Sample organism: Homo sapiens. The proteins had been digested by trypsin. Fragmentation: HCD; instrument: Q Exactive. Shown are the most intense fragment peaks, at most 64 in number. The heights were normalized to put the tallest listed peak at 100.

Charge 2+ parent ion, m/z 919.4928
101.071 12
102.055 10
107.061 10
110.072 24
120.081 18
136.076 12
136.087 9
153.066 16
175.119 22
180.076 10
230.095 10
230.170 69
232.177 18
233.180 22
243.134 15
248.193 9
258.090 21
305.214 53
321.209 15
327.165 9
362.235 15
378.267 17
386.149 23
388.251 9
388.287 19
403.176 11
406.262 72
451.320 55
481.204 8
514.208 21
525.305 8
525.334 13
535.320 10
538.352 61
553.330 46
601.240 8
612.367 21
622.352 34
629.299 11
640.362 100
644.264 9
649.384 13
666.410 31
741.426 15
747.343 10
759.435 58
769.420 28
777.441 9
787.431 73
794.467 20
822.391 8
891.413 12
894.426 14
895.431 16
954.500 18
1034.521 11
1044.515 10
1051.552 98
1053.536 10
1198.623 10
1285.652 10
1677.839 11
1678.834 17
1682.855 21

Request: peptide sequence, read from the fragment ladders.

A neutral mass of 1836.971 Da follows from the precursor at m/z 919.4928 with charge 2+.

In the y series, reading runs from the C-terminus and begins at water plus a proton (19.018):
y1 451.320: +432.302 = K(+304.21)
y2 538.352: +87.032 = S
y3 666.410: +128.058 = Q
y4 794.467: +128.057 = Q
y5 954.500: +160.033 = C(+57.02)
y6 1051.552: +97.052 = P
y7 1198.623: +147.071 = F
y8 1285.652: +87.029 = S
Final y -> MH+: 552.33 = a gap that could be F + T, after taking off the terminal +304.21

b-ion series, N-terminus onward, starting at 1.007 (a proton):
b1 406.262: +405.255 = T with the terminal +304.21
b2 553.330: +147.068 = F
b3 640.362: +87.032 = S
b4 787.431: +147.069 = F
b6 1044.515: +257.084 = a gap that could be C(+57.02) + P, or E + Q

For the matched peptide, [TMTpro]-TFSFPC[Carbamidomethyl]QQSK[TMTpro], the calculated mass is 1836.969 Da.

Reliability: 99%
Peak identities: [(640.362, "b(3)"), (1051.552, "y(6)"), (787.431, "b(4)"), (406.262, "b(1)"), (538.352, "y(2)"), (759.435, "a(4)"), (451.320, "y(1)"), (305.214, "whole tag"), (553.330, "b(2)"), (622.352, "b(3)-H2O"), (666.410, "y(3)"), (769.420, "b(4)-H2O"), (386.149, "int(PC[Carbamidomethyl]Q)"), (514.208, "int(PC[Carbamidomethyl]QQ)"), (258.090, "int(PC[Carbamidomethyl])"), (612.367, "a(3)"), (794.467, "y(4)"), (120.081, "Imm-F"), (954.500, "y(5)"), (378.267, "a(1)"), (649.384, "y(3)-NH3"), (525.334, "a(2)"), (101.071, "Imm-Q"), (1034.521, "y(6)-NH3"), (1044.515, "b(6)"), (1285.652, "y(8)"), (1198.623, "y(7)"), (535.320, "b(2)-H2O"), (230.095, "int(PC[Carbamidomethyl]-CO)"), (777.441, "y(4)-NH3"), (601.240, "int(PC[Carbamidomethyl]QQS)")]